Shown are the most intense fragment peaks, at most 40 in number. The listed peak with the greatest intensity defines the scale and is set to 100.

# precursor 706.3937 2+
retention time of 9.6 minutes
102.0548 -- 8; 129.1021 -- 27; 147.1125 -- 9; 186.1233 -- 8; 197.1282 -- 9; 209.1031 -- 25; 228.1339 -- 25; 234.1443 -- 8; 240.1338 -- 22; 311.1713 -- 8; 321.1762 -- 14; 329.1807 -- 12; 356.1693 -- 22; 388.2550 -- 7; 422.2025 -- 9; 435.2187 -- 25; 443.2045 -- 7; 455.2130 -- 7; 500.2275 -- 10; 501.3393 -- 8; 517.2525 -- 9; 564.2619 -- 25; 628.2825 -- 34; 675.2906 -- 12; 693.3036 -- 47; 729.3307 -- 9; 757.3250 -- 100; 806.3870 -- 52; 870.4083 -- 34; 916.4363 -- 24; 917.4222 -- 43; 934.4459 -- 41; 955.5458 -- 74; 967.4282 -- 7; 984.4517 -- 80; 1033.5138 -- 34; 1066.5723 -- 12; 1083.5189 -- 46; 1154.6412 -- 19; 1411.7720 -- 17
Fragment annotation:
955.5458	y9
129.1021	y1-H2O
240.1338	b2-H2O
1154.6412	y11
1411.7720	p
329.1807	b3
1066.5723	y10-NH3
147.1125	y1
501.3393	y5
311.1713	b3-H2O
102.0548	a1
388.2550	y4
Assignment: EKAQPLEDLAGLK (99%)
Chemical formula: C62H106N16O21; Share of listed intensity explained: 22%; Bond coverage: 6 of 12; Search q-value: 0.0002
Further peaks fit a co-eluting peptide: AHFSGQELNVVQIEENSSK, charge 3, m/z 706.02; its peaks: b2 209.1031, y2 234.1443, y3 321.1762, b3 356.1693, y4 435.2187, b4 443.2045, b5 500.2275, y5 564.2619, b6 628.2825, y6 693.3036, b7 757.3250, y7 806.3870, b8 870.4083, y8 934.4459, b9 984.4517, y9 1033.5138, b10 1083.5189

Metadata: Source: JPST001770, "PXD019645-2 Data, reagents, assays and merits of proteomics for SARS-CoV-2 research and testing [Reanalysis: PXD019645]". Proteins were proteolysed with trypsin. Instrument = Orbitrap Fusion Lumos.